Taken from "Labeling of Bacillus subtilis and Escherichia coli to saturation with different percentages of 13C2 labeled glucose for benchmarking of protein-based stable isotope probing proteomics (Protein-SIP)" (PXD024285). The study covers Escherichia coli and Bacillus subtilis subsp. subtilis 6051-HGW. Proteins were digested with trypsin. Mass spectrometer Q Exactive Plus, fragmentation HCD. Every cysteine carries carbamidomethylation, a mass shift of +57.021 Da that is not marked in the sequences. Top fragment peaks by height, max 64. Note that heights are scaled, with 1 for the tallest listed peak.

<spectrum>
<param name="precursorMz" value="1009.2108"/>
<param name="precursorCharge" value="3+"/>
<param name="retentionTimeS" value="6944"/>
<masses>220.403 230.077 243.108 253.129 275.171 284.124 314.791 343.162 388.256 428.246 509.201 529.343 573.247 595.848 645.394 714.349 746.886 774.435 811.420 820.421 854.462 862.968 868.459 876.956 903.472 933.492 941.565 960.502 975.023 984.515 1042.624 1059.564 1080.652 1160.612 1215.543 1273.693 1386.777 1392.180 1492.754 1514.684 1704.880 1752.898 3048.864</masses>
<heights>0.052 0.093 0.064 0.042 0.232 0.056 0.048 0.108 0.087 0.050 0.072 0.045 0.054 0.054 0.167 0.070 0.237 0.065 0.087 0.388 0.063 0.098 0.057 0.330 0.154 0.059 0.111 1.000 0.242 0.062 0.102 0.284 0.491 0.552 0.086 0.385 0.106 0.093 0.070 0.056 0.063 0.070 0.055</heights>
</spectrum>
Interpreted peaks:
275.171 y3 +GAK
388.256 y4 +I
645.394 y7 +SGL
774.435 y8 +E
903.472 y9 +E
960.502 y10 +G
1059.564 y11 +V
1160.612 y12 +T
1273.693 y13 +I
1386.777 y14 +I
1492.754 b13
746.886 b13^2
820.421 b14^2 +F
1752.898 b15 +I
876.956 b15^2
933.492 b16^2 +I
811.420 b14-18^2
868.459 b15-17^2
975.023 b17-18^2
Peptide matches:
1. VLKEENIEHGTIEFIITVGEESGLIGAK [0.90]
Modified residues: none; Formula: C135H221N33O45; Precursor mass error: +2.9 ppm; Intensity explained: 69%; Backbone bonds with an ion: 11 of 27; Protein match: Uncharacterized protein YqjE (yqjE, P54542); Organism: Bacillus subtilis; Stretches of unproven order: V1-E13, S22-L24, G26-K28